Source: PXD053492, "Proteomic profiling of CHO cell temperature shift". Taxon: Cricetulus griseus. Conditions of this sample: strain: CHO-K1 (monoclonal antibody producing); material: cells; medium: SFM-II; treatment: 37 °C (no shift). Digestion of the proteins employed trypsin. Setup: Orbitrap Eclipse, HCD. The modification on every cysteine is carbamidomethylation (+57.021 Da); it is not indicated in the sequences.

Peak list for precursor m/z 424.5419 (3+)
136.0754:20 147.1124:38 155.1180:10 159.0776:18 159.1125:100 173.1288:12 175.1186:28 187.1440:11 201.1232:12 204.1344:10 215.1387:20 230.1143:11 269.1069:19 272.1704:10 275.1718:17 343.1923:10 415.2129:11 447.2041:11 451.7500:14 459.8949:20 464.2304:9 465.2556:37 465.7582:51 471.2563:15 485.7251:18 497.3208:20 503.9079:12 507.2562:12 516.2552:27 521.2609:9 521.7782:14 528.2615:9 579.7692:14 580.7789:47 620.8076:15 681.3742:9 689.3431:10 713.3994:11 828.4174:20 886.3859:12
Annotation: 173.1288 a(2); 175.1186 y(1); 201.1232 b(2); 485.7251 y(7)++; 579.7692 y(9)++; 681.3742 y(5)
Match: LSTCEQLQHR (very likely, 90%)
PTMs: only the fixed ones
Formula: C51H86N18O18S
Bonds covered: 5 of 9
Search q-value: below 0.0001
Taxon: Cricetulus griseus
Order taken from the database: C4-E5, Q6-H9